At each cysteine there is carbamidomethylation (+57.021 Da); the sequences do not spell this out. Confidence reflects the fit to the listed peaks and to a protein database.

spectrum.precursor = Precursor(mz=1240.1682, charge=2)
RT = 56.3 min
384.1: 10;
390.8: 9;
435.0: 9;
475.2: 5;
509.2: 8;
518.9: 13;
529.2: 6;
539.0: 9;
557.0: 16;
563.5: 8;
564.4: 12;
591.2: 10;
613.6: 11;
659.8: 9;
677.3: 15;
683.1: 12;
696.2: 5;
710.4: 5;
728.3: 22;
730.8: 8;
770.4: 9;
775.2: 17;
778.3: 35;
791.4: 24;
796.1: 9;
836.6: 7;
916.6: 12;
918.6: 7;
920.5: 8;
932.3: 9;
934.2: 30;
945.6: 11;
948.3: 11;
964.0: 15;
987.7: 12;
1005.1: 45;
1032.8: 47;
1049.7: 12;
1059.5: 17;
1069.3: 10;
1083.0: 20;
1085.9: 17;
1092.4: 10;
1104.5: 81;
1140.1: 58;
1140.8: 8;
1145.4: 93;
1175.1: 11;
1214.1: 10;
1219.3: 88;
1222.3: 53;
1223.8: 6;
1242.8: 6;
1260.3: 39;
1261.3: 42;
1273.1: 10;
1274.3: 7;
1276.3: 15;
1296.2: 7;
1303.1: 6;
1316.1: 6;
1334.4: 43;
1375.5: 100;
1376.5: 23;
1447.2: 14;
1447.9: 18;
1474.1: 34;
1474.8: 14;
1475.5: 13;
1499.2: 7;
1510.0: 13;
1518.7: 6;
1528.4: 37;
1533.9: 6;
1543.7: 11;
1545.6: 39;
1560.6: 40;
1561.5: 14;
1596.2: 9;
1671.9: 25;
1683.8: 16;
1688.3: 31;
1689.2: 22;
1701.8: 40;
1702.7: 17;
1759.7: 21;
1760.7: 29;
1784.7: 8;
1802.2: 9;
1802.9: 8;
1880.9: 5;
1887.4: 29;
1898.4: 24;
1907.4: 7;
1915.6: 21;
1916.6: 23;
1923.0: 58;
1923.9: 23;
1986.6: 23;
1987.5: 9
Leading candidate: SNKNIYAQLIDDVAGVTLASASTK (99%)
PTMs: none; Mass error: +10.2 ppm; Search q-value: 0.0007; Protein: Large ribosomal subunit protein uL18 (rplR, A0A2T5IP88); Residues: 36-59; Neutral mass: 2478.322 Da; Residues whose order the peaks leave open: S1-N2, K3-I5, G15-V16, L18-K24
Peak assignments: 677.3 y7, 778.3 y8, 934.2 y10, 1005.1 y11, 1104.5 y12, 1219.3 y13, 1334.4 y14, 1560.6 y16, 1759.7 y18, 1923.0 y19, 1140.1 y22²⁺, 557.0 b5, 791.4 b7, 1145.4 b10, 1260.3 b11, 1375.5 b12, 1474.8 b13, 1545.6 b14, 1701.8 b16, 1802.9 b17, 475.2 y5-H2O, 1543.7 y16-NH3, 539.0 b5-H2O, 1683.8 b16-H2O, 1784.7 b17-H2O, 529.2 a5, 1376.5 b12+i, 1561.5 y16+i, 1702.7 b16+i, 1923.9 y19+i

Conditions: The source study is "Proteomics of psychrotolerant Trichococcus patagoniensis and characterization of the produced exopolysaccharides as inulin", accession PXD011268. The sample was prepared from Trichococcus patagoniensis. Recorded for this sample: strain: DSM 18806T; material: cells; treatment: growth at 0 °C; extract: French press lysate, in-gel tryptic digest; fraction: gel slice d. Enzyme: trypsin. Spectra were recorded on LTQ Orbitrap using CID fragmentation. Low-resolution MS/MS; allow 0.5 m/z on fragment masses.